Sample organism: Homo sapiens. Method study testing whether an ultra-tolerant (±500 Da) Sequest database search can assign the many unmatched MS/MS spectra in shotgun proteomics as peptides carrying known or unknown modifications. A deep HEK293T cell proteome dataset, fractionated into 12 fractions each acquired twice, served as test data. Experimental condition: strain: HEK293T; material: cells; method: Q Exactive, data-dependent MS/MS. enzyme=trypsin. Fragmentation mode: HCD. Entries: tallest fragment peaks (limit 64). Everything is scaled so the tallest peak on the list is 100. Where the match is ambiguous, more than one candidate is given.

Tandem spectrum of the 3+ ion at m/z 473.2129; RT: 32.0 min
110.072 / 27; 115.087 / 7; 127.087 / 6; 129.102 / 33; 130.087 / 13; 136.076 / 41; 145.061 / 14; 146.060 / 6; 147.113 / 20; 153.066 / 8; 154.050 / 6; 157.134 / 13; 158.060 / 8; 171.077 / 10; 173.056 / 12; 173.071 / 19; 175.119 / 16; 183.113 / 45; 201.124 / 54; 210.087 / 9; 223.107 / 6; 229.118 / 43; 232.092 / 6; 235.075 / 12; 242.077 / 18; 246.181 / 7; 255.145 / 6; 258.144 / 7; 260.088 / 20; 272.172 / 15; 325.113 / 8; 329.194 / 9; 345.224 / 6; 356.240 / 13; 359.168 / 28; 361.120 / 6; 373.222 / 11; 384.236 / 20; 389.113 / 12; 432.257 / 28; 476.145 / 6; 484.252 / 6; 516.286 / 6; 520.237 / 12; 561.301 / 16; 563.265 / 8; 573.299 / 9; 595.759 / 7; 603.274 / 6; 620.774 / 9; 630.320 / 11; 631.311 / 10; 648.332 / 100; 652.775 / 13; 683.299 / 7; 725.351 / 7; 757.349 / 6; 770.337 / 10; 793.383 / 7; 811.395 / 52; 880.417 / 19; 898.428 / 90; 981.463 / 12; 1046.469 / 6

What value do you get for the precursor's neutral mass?
Take the m/z, subtract 1.00728, multiply what remains by 3, and you get 1416.617 Da.

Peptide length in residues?
Its length is 12 residues.

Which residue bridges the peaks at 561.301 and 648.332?
The step is 87.031; serine (S) has residue mass 87.032 and matches it.

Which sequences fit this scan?
LDGSM(ox)SYSEREK [0.99]

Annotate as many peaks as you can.
648.332 y5; 898.428 y7; 201.124 a2; 811.395 y6; 229.118 b2; 136.076 Y immonium; 129.102 y1-H2O; 432.257 y3; 260.088 int. DGS; 147.113 y1; 880.417 y7-H2O; 242.077 int. DGS-H2O; 561.301 y4; 145.061 int. GS; 130.087 y1-NH3; 652.775 y11++; 173.056 int. DG; 981.463 y8-CH4SO; 235.075 int. SM(ox); 630.320 y5-H2O; 631.311 y5-NH3; 620.774 y11-CH4SO++; 258.144 a3; 793.383 y6-H2O

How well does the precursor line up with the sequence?
The calculated value is m/z 473.2136, and the resulting error is -1.6 ppm.

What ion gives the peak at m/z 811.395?
The peak at m/z 811.395 is y6: the last 6 residues (YSEREK), charge 1+.

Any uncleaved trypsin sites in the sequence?
1, located after R10.